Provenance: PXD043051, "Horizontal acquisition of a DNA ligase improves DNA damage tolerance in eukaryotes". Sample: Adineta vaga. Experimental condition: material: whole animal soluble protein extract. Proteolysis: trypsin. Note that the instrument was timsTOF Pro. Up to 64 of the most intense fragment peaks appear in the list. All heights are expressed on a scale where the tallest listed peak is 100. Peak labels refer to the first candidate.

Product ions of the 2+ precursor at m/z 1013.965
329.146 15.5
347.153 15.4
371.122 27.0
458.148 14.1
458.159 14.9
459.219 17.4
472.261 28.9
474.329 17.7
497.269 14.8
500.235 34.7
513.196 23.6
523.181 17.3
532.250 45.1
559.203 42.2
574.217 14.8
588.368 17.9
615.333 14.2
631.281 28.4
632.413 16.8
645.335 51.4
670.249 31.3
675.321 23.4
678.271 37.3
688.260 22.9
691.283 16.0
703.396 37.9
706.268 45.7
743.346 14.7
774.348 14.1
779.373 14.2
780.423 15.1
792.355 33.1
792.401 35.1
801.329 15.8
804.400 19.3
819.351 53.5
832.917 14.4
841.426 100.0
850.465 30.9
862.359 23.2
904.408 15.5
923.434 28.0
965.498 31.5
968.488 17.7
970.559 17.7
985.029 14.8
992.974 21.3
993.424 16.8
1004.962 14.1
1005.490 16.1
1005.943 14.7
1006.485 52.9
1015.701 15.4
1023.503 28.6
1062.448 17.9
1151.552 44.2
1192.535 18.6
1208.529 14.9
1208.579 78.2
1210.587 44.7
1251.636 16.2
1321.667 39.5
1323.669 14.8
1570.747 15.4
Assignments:
* 474.329 = y4
* 588.368 = y5 +N
* 703.396 = y6 +D
* 850.465 = y7 +F
* 965.498 = y8 +D
* 1151.552 = y10 +GE
* 1208.579 = y11 +G
* 1321.667 = y12 +L
* 458.148 = b5
* 559.203 = b6 +T
* 706.268 = b7 +F
* 819.351 = b8 +L
* 1062.448 = b11 +GGE
* 688.260 = b7-H2O
* 801.329 = b8-H2O
* 678.271 = a7
* 1004.962 = precursor-H2O++
* 371.122 = TN[-17.0265]GD internal
Peptide: STN[-17.0265]GDTFLGGEDFDNTLLK
Match confidence: 0.70
Alternatives: n/a
Observed mass: 2025.915 Da